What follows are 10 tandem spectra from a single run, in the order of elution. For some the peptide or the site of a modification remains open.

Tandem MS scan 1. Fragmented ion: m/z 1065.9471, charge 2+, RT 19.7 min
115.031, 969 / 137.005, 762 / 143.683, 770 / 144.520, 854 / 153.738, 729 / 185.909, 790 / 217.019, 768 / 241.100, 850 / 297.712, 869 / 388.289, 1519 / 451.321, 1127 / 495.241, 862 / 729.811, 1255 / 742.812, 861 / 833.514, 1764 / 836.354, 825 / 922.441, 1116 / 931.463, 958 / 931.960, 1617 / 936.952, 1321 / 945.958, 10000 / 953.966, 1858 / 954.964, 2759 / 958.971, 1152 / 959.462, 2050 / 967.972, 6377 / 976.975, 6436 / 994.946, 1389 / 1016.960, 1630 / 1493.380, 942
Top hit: unidentified
Precursor neutral mass: 2129.880 Da

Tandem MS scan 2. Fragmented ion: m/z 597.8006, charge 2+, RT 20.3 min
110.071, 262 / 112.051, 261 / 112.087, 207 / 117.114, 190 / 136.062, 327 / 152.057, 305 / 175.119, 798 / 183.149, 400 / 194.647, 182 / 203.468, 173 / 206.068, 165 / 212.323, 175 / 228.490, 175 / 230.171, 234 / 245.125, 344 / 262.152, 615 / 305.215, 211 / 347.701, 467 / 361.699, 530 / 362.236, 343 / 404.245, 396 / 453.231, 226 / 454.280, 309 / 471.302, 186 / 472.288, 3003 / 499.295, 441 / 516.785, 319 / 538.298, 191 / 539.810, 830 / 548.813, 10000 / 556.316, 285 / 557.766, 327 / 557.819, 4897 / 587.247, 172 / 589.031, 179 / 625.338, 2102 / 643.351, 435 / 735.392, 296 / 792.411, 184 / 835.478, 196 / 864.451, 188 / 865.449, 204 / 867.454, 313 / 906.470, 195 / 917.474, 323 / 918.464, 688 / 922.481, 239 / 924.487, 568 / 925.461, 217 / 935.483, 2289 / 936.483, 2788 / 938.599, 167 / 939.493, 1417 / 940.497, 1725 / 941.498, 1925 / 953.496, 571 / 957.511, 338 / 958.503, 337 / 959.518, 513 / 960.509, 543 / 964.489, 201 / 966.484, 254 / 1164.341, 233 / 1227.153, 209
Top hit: (+304.21)-GHGS(+79.97)PISR (confidence 99%)
Modified residues: a TMTpro tag on the N-terminus and phosphorylation on S4
Species: Homo sapiens
Precursor neutral mass: 1193.587 Da
Residues whose order the peaks leave open: P5-I6
What each peak is:
mz,ion
110.071,Imm-H
112.087,Imm-R-NH3
175.119,y1
245.125,y2-NH3
262.152,y2
305.215,tag ion
361.699,b5-H3PO4²⁺
362.236,b1
454.280,y4-H2O
471.302,a2
472.288,y4
499.295,b2
548.813,prec-H3PO4²⁺
556.316,b3
625.338,b4-H3PO4
735.392,y7-H3PO4
835.478,b6-H3PO4

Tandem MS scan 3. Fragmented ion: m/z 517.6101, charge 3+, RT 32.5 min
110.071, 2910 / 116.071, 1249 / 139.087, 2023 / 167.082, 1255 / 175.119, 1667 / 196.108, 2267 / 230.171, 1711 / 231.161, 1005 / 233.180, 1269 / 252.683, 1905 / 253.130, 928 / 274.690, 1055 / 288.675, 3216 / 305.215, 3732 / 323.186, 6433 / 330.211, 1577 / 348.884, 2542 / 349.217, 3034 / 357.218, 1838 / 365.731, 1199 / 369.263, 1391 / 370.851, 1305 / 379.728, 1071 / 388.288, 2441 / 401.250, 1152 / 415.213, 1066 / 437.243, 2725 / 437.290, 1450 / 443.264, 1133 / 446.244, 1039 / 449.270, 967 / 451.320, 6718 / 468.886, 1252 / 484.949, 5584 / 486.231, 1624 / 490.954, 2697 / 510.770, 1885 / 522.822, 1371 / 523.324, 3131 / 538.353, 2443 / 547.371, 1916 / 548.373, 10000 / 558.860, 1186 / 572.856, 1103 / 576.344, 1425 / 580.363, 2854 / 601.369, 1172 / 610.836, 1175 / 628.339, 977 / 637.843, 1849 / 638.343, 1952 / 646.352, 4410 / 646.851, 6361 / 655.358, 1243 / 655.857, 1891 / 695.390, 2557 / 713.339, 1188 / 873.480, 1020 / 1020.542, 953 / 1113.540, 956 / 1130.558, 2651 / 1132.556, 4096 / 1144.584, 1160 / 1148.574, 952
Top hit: (+304.21)-RDS(+79.97)IDEK(+304.21) (confidence 85%)
Modified residues: a TMTpro tag on the N-terminus, phosphorylation on S3 and a TMTpro tag on K7
Species: Homo sapiens
Precursor neutral mass: 1549.808 Da
Residues whose order the peaks leave open: S3-I4
What each peak is:
mz,ion
231.161,b1²⁺
288.675,b2²⁺
305.215,tag ion
323.186,b3-H3PO4²⁺
379.728,b4-H3PO4²⁺
437.243,b5-H3PO4²⁺
451.320,y1
484.949,prec-H3PO4³⁺
486.231,b5²⁺
576.344,b2
580.363,y2
695.390,y3
873.480,b5-H3PO4

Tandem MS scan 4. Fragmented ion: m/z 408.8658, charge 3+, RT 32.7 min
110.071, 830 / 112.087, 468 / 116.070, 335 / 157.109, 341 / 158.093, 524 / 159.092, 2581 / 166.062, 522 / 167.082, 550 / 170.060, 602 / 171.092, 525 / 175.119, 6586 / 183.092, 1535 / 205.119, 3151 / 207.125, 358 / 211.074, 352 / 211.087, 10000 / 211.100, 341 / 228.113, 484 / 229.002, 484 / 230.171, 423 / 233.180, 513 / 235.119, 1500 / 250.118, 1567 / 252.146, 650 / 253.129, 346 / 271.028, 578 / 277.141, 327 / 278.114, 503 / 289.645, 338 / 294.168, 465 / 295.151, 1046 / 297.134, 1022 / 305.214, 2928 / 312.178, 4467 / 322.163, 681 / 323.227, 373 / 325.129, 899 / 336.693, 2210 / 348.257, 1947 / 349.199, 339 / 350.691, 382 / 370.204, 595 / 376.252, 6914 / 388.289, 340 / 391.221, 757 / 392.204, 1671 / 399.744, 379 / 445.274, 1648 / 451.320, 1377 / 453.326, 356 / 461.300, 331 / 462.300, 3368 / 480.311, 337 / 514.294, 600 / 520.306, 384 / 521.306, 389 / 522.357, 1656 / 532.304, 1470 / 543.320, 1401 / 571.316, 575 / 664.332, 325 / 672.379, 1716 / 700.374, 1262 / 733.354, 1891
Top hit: (+304.21)-AS(+79.97)SWPHR (confidence 60%); alternatively (+304.21)-ASS(+79.97)WPHR (confidence 40%)
The site of the modification is ambiguous.
Species: Homo sapiens
Precursor neutral mass: 1223.576 Da
What each peak is (top candidate):
mz,ion
110.071,Imm-H
112.087,Imm-R-NH3
157.109,y1-H2O
158.093,y1-NH3
159.092,Imm-W
175.119,y1
205.119,y3²⁺
289.645,y4-NH3²⁺
294.168,y2-H2O
295.151,y2-NH3
305.214,tag ion
312.178,y2
348.257,a1
376.252,b1
391.221,y3-H2O
392.204,y3-NH3
445.274,b2-H3PO4
532.304,b3-H3PO4
664.332,y5-H2O

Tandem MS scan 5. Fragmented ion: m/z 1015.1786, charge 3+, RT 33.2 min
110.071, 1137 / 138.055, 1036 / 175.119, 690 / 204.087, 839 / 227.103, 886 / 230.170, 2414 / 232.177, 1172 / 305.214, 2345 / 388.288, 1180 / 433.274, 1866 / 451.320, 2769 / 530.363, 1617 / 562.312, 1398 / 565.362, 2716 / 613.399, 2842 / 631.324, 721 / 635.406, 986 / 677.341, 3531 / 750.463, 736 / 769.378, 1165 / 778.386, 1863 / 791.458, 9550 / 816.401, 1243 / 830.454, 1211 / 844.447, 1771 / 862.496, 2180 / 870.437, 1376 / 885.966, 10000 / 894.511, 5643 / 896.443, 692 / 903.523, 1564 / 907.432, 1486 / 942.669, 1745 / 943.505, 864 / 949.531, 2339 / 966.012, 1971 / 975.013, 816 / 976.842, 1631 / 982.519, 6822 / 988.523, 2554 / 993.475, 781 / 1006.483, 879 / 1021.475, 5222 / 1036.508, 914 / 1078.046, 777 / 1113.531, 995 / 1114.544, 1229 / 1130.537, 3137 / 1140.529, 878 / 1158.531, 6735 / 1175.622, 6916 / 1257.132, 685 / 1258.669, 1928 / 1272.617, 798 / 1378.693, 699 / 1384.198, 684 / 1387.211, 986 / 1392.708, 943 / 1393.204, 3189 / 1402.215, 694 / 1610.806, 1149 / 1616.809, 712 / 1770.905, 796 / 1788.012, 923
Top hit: (+304.21)-QEDTENHPK(+304.21)T(+79.97)PESAPENK(+304.21) (confidence 99%)
Modified residues: a TMTpro tag on the N-terminus, a TMTpro tag on K9, phosphorylation on T10 and a TMTpro tag on K18
Species: Homo sapiens
Precursor neutral mass: 3042.514 Da
Residues whose order the peaks leave open: P8-K9, P11-E12, P15-E16
What each peak is:
mz,ion
110.071,Imm-H
227.103,PE internal
305.214,tag ion
433.274,b1
451.320,y1
530.363,PK(+304.21) internal
562.312,b2
565.362,y2
677.341,b3
778.386,b4
791.458,y4
844.447,b9²⁺
862.496,y5
885.966,b10-H3PO4²⁺
894.511,y11-H3PO4²⁺
907.432,b5
943.505,y11²⁺
949.531,y6
982.519,prec-H3PO4³⁺
993.475,a6
1021.475,b6
1078.046,b14-H3PO4²⁺
1130.537,a7
1140.529,b7-H2O
1158.531,b7
1175.622,y8
1257.132,y17-H3PO4²⁺
1258.669,y9-H3PO4
1788.012,y11-H3PO4

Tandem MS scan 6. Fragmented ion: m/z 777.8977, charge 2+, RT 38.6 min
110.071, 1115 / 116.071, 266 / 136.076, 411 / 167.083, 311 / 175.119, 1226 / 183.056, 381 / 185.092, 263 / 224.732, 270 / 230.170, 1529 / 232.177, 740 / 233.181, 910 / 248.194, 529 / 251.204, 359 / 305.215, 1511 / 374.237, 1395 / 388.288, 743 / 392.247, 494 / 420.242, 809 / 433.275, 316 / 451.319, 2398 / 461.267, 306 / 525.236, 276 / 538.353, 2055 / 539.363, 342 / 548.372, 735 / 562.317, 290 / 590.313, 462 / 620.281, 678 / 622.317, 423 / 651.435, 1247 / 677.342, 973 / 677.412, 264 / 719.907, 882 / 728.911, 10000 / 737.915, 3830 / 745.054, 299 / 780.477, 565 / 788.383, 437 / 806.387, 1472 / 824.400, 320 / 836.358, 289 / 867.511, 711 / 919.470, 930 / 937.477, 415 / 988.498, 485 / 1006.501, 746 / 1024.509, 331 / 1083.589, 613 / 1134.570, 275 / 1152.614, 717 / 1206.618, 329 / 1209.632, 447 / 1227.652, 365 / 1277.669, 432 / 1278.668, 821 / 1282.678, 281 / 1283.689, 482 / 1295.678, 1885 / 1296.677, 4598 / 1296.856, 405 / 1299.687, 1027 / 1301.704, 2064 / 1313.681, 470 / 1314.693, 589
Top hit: (+304.21)-S(+79.97)SESELSK(+304.21) (confidence 80%); alternatively (+304.21)-SS(+79.97)ESELSK(+304.21) (confidence 15%)
The site of the modification is ambiguous.
Species: Homo sapiens
Precursor neutral mass: 1553.781 Da
What each peak is (top candidate):
mz,ion
305.215,tag ion
451.319,y1
461.267,b2-H3PO4
538.353,y2
590.313,b3-H3PO4
651.435,y3
677.342,b4-H3PO4
728.911,prec-H3PO4²⁺
780.477,y4
806.387,b5-H3PO4
867.511,y5
919.470,b6-H3PO4
1006.501,b7-H3PO4
1083.589,y7

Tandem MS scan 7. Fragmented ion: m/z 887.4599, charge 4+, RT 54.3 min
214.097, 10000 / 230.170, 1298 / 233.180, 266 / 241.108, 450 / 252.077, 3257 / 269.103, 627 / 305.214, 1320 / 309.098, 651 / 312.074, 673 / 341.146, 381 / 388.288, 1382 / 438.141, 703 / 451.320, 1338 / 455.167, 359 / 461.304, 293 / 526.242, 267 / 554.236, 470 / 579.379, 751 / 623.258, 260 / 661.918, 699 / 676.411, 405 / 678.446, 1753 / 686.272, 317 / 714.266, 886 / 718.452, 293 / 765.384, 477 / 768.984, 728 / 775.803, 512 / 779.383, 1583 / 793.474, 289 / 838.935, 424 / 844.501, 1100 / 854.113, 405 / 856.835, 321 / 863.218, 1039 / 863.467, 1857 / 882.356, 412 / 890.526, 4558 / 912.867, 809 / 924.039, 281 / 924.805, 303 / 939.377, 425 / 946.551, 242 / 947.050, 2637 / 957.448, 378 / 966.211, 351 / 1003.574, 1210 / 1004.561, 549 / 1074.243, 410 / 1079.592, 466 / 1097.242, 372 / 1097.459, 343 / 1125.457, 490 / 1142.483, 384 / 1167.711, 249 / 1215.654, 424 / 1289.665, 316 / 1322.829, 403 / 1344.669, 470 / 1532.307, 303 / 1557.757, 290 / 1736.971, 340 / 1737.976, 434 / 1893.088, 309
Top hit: none found
Precursor neutral mass: 3545.810 Da

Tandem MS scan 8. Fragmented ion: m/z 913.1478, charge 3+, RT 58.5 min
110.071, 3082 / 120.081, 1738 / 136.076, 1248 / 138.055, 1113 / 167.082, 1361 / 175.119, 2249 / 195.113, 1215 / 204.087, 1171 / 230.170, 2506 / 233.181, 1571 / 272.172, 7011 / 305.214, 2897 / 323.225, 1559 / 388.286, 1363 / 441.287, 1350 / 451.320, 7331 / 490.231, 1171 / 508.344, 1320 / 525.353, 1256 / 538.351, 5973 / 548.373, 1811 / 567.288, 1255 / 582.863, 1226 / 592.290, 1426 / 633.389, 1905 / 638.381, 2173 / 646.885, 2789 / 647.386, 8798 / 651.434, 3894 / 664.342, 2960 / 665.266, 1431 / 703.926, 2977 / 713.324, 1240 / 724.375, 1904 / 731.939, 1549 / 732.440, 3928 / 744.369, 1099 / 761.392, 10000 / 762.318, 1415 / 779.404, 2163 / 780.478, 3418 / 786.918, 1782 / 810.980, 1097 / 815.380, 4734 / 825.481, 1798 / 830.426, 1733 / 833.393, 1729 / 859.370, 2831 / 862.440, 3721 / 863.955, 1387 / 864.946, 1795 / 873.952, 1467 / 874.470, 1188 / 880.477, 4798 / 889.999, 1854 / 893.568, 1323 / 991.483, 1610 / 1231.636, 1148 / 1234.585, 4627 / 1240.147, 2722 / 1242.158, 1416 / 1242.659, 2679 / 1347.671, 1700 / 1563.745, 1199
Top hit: (+304.21)-RTPSLS(+79.97)SLNSQDSSIEISK(+304.21) (confidence 20%); alternatively (+304.21)-RTPSLSS(+79.97)LNSQDSSIEISK(+304.21) (confidence 20%); alternatively (+304.21)-RTPSLSSLNS(+79.97)QDSSIEISK(+304.21) (confidence 20%); alternatively (+304.21)-RTPSLSSLNSQDS(+79.97)SIEISK(+304.21) (confidence 10%)
The site of the modification is ambiguous.
Precursor neutral mass: 2736.422 Da
What each peak is (top candidate):
mz,ion
305.214,tag ion
451.320,y1
538.351,y2
651.434,y3
780.478,y4
786.918,b12-H3PO4²⁺
873.952,b14-H3PO4²⁺
893.568,y5

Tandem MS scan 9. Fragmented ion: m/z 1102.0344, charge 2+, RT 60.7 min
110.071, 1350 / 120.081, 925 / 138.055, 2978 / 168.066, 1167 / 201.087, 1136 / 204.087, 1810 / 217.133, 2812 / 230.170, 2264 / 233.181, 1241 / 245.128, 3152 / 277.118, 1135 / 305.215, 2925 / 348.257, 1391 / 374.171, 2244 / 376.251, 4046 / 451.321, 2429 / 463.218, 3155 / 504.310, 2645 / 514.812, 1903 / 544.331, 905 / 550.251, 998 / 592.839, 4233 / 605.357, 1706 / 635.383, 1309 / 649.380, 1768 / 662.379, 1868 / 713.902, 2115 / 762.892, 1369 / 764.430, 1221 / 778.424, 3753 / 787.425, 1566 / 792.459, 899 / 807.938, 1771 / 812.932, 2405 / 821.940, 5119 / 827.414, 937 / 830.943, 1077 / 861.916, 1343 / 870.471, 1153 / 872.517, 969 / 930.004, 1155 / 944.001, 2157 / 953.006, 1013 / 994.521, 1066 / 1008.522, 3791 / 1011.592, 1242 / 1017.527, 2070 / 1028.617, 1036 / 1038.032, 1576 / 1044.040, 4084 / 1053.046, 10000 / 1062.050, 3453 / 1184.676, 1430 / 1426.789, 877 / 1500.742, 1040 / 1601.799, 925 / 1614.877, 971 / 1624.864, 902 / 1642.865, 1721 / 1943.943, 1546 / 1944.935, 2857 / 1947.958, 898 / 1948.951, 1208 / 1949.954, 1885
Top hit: (+304.21)-AQTGPLRSS(+79.97)LEESPFEA (confidence 80%); alternatively (+304.21)-AQTGPLRS(+79.97)SLEESPFEA (confidence 20%)
The site of the modification is ambiguous.
Species: Homo sapiens
Precursor neutral mass: 2202.054 Da
What each peak is (top candidate):
mz,ion
120.081,Imm-F
201.087,y2-H2O
217.133,PF-CO internal
245.128,PF internal
277.118,FE internal
305.215,tag ion
348.257,a1
374.171,PFE internal
376.251,b1
463.218,y4
504.310,b2
550.251,y5
592.839,b9-H3PO4²⁺
605.357,b3
649.380,b10-H3PO4²⁺
662.379,b4
713.902,b11-H3PO4²⁺
762.892,b11²⁺
778.424,b12-H3PO4²⁺
821.940,b13-H3PO4²⁺
827.414,b12²⁺
861.916,b13-H2O²⁺
870.471,b14-H3PO4²⁺
872.517,b6
944.001,b15-H3PO4²⁺
1008.522,b16-H3PO4²⁺
1011.592,b7-NH3
1028.617,b7
1053.046,prec-H3PO4²⁺
1184.676,b9-H3PO4
1426.789,b11-H3PO4
1500.742,y14-H3PO4
1642.865,b13-H3PO4

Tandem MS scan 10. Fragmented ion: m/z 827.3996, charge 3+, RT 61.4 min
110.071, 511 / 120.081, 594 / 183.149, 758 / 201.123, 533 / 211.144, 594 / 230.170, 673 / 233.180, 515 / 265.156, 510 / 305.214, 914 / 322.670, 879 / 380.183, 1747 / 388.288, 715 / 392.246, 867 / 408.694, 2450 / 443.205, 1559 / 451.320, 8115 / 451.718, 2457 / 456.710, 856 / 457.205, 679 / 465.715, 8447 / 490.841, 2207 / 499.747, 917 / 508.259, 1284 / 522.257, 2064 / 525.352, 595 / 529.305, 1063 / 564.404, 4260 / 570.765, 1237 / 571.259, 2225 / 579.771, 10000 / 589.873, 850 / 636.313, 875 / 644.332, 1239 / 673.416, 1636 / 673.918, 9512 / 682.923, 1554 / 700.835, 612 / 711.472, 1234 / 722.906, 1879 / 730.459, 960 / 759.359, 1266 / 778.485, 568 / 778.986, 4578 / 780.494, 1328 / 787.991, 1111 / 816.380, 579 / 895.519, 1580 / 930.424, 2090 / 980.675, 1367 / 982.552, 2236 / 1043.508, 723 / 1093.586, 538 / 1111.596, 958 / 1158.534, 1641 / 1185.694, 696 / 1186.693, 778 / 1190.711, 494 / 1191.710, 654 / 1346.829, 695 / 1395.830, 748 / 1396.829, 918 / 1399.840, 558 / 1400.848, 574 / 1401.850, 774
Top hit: (+304.21)-SHDDGNIDLESDS(+79.97)FLK(+304.21) (confidence 98%)
Modified residues: a TMTpro tag on the N-terminus, phosphorylation on S13 and a TMTpro tag on K16
Species: Homo sapiens
Precursor neutral mass: 2479.177 Da
Residues whose order the peaks leave open: S11-S13
What each peak is:
mz,ion
110.071,Imm-H
120.081,Imm-F
265.156,b2²⁺
305.214,tag ion
322.670,b3²⁺
380.183,b4²⁺
392.246,b1
408.694,b5²⁺
451.320,y1
456.710,b6-H2O²⁺
457.205,b6-NH3²⁺
465.715,b6²⁺
522.257,b7²⁺
529.305,b2
564.404,y2
570.765,b8-H2O²⁺
571.259,b8-NH3²⁺
579.771,b8²⁺
636.313,b9²⁺
644.332,b3
700.835,b10²⁺
711.472,y3
759.359,b4
780.494,y4-H3PO4
816.380,b5
895.519,y5-H3PO4
930.424,b6
982.552,y6-H3PO4
1043.508,b7
1111.596,y7-H3PO4
1158.534,b8

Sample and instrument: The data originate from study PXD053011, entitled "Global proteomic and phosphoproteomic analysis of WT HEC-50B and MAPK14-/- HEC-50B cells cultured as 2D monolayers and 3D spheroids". The sample derives from Homo sapiens. The sample: strain: HEC-50B; material: cells; time: 12 days culture; extract: phosphopeptides (Fe-NTA enrichment); mixed conditions: wild type and MAPK14 knockout, 2D monolayer and 3D spheroid; fraction: 1. Proteolytic enzyme: trypsin. The instrument was Orbitrap Exploris 480, and the fragmentation method was HCD.